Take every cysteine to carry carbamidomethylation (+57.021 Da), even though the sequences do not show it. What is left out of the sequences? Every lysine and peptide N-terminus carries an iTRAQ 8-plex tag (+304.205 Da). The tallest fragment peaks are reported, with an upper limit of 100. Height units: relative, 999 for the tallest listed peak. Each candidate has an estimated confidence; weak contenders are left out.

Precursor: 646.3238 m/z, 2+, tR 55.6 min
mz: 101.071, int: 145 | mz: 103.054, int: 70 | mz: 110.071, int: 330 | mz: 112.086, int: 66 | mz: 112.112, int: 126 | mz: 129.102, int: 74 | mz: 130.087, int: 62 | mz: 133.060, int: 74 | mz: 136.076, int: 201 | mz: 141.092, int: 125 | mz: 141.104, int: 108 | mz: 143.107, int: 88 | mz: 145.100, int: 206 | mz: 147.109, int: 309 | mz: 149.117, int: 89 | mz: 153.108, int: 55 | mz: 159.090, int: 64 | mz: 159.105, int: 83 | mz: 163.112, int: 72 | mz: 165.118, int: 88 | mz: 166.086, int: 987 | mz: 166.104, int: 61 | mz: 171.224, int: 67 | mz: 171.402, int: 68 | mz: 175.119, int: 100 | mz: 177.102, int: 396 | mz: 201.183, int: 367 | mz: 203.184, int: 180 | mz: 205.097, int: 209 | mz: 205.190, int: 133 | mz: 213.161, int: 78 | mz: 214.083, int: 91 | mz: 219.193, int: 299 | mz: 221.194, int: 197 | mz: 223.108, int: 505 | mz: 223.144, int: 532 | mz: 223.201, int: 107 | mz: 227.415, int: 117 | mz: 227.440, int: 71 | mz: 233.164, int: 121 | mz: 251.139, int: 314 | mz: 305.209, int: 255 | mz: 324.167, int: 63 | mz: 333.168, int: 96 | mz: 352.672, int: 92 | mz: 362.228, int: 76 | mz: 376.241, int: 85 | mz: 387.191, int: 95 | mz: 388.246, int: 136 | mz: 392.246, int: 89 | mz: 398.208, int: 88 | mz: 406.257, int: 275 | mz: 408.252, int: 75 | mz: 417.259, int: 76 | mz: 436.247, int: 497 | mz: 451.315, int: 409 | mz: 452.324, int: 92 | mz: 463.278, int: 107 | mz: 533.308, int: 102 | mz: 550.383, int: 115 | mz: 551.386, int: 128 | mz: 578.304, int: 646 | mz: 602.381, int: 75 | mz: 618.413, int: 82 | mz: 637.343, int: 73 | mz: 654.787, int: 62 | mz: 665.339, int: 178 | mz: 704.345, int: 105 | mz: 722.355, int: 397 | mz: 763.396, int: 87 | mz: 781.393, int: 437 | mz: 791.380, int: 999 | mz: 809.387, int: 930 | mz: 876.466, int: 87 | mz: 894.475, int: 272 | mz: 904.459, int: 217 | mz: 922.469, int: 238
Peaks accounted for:
- y1 +F, 166.086
- y2 +G, 223.108
- b1 +T, 406.257
- b2 +G, 463.278
- b3 +D, 578.304
- b4 +S, 665.339
- b5 +G, 722.355
- b6 +S, 809.387
- b7 +L, 922.469
- y2-18, 205.097
- b5-18, 704.345
- b6-18, 791.380
- b7-18, 904.459
- a4, 637.343
- a6, 781.393
- a7, 894.475
- whole tag, 305.209
First choice: TGDSGSLFGF
Match confidence: 99%
Modifications: only the fixed ones
Formula: C51[13C]7H86N13[15N]O19
Monoisotopic mass: 1290.6399 Da
Share of listed intensity explained: 45%
Organism: Capra hircus
Precursor neutral mass: 1290.633 Da
Termini: one end was not made by the enzyme
Residues whose order the peaks leave open: none

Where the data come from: Organism of origin: Capra hircus. Sample conditions: strain: Anhui white goat; material: ovary; itraq mix: prepubertal and pubertal ovaries. enzyme=trypsin. Spectra from Q Exactive HF.